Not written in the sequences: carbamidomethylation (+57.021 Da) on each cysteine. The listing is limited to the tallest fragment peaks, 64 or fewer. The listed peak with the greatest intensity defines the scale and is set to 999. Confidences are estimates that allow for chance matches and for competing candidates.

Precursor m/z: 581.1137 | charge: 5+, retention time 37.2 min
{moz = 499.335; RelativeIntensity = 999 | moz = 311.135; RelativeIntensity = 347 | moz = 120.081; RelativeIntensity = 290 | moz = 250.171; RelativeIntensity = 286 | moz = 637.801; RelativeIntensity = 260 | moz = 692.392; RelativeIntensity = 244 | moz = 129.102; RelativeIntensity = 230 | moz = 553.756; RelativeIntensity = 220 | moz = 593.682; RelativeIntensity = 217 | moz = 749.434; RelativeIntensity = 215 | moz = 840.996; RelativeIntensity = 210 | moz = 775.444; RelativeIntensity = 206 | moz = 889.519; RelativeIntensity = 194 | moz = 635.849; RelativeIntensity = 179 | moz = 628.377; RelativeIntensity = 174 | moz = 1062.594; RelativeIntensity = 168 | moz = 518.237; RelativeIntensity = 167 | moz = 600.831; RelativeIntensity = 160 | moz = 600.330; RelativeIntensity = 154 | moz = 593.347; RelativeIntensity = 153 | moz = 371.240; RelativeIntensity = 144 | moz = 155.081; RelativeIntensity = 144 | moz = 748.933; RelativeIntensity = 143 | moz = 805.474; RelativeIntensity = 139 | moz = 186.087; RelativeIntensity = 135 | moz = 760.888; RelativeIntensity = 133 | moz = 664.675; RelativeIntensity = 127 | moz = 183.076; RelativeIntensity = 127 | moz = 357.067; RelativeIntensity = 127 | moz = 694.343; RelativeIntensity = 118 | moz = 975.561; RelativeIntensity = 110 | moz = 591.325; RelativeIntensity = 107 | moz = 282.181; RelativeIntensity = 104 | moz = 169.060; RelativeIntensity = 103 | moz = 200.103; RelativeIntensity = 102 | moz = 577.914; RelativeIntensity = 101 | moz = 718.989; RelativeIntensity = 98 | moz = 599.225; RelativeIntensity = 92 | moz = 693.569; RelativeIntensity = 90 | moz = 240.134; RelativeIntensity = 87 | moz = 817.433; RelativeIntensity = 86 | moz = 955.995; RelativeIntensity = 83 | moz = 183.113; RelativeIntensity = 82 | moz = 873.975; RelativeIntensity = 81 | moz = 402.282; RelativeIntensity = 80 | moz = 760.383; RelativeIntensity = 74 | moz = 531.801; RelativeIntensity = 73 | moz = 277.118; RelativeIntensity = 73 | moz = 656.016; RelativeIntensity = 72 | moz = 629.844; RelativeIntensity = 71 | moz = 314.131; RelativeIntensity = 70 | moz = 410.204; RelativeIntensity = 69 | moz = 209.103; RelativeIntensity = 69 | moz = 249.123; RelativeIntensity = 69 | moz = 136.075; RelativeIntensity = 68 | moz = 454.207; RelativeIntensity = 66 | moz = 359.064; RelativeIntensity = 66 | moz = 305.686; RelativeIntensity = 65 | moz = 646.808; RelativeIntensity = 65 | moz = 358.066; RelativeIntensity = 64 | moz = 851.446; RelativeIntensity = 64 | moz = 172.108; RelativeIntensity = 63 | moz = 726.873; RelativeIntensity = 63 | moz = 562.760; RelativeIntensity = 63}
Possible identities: {"QAQVVM(+15.99)HDQAPALIIAHSTVFEPVRK": 0.99}
Molecular formula: C129H209N37O37S
Monoisotopic mass: 2900.5331 Da
Explained intensity: 75%
Bonds covered: 14 of 25
Source protein: Dipeptide-binding protein (dppA, P23847)
Protein positions: 489-514
Observed mass: 2900.532 Da
Assigned peaks: 499.335 -> y4; 311.135 -> b3-NH3; 120.081 -> Imm-F; 250.171 -> y4 2+; 637.801 -> b12-H2O 2+; 692.392 -> y12 2+; 129.102 -> y1-H2O; 553.756 -> b10-H2O 2+; 593.682 -> y16 3+ iso1; 749.434 -> y13 2+ iso1; 840.996 -> y15 2+; 775.444 -> y6; 889.519 -> y16 2+; 635.849 -> y11 2+; 628.377 -> y5; 1062.594 -> y9; 518.237 -> b9-H2O 2+; 600.831 -> y10 2+ iso1; 600.330 -> y10 2+; 593.347 -> y16 3+; 748.933 -> y13 2+; 805.474 -> y14 2+; 183.076 -> b2-NH3; 694.343 -> b13-H2O 2+; 975.561 -> y8; 591.325 -> y10-H2O 2+; 282.181 -> int. PAL; 200.103 -> b2; 240.134 -> int. APA; 402.282 -> y3; 531.801 -> y9 2+; 277.118 -> int. FE; 410.204 -> b4-NH3; 209.103 -> int. AH; 249.123 -> int. FE-CO; 454.207 -> b8-H2O 2+; 305.686 -> y5-H2O 2+; 646.808 -> b12 2+; 172.108 -> a2; 562.760 -> b10 2+

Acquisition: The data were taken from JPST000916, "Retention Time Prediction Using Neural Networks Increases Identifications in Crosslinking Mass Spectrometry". organism=Escherichia coli. Conditions of this sample: material: Fanconi anaemia monoubiquitin ligase complex; extract: SCX fractionation; fraction: SCX 25 to 28. Cleaved with trypsin. The peptides were measured on Q Exactive.